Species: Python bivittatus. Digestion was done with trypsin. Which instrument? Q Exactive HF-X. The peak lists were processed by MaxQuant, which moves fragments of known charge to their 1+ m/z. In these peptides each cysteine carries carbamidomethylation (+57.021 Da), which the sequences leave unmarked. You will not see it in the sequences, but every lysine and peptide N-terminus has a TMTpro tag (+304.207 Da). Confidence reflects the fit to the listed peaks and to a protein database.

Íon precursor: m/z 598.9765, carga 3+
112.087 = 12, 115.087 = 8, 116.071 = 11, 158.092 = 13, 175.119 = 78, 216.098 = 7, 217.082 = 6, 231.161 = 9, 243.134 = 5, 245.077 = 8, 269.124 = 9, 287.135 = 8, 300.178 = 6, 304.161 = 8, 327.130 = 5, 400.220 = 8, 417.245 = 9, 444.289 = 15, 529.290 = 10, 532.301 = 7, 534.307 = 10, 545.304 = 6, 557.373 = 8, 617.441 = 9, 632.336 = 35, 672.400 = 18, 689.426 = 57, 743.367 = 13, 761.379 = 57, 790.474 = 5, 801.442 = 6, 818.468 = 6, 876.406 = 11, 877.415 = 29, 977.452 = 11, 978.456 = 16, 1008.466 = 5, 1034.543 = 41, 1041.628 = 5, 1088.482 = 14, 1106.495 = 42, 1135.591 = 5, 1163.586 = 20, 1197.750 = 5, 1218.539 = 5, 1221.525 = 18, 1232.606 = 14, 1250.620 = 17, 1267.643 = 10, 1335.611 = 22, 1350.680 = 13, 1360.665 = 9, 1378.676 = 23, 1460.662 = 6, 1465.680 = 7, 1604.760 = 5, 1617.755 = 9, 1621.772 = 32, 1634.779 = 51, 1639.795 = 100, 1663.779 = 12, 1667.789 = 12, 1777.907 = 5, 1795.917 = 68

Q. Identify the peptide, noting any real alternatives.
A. RLDETDESQLER
Assignment confidence: confident

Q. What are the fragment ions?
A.
mz,ion
175.119,y(1)
689.426,b(3)
761.379,y(6)
1106.495,y(9)
1034.543,b(6)
632.336,y(5)
1378.676,b(9)
1163.586,b(7)
1221.525,y(10)
672.400,b(3)-17
1250.620,b(8)
1088.482,y(9)-18
1232.606,b(8)-18
1350.680,a(9)
158.092,y(1)-17
743.367,y(6)-18
112.087,imm(R-17)
876.406,y(7)
977.452,y(8)
417.245,y(3)
231.161,b(1)^2
1360.665,b(9)-18
557.373,b(2)-17
400.220,y(3)-17
245.077,DE internal
287.135,y(2)-17
304.161,y(2)
216.098,SQ internal
818.468,b(4)
801.442,b(4)-17
545.304,y(4)
217.082,TD internal
243.134,LE internal
1135.591,a(7)
790.474,a(4)

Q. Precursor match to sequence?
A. Referenced to the computed m/z of 598.9766, the error is -0.2 ppm.